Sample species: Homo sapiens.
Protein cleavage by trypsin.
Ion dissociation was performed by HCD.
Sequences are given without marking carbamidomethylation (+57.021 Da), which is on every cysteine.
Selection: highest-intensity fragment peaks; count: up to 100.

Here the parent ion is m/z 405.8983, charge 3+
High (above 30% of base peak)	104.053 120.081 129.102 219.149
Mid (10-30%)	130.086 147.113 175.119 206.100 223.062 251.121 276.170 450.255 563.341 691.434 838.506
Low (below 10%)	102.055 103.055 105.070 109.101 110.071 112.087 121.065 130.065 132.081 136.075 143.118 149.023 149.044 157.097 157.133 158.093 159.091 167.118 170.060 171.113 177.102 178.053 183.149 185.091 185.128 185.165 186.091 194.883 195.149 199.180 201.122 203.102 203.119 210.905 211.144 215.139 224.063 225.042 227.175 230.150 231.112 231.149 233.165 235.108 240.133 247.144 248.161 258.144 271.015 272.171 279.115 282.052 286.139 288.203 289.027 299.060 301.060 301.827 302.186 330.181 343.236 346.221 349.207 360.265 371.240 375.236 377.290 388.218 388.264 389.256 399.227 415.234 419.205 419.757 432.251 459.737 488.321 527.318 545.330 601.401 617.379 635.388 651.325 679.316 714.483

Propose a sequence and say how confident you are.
{"MFVFKITTTK": "99%"}

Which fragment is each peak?
104.053,immonium M
120.081,immonium F
129.102,y1-H2O
130.086,y1-NH3
147.113,y1
185.091,TT-H2O internal
203.102,TT internal
215.139,IT internal
219.149,FV-CO internal
230.150,y2-H2O
247.144,FV internal
248.161,y2
251.121,a2
276.170,FK internal
279.115,b2
343.236,KIT internal
346.221,y6²⁺
349.207,y3
389.256,FKI internal
419.757,y7²⁺
432.251,y4-H2O
450.255,y4
488.321,VFKI internal
545.330,y5-H2O
563.341,y5
691.434,y6
838.506,y7

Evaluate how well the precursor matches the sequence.
The m/z calculates to 405.8984, so the error is -0.2 ppm.

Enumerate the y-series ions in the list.
y1, y2, y3, y4, y5, y6 and y7.

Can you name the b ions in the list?
b2.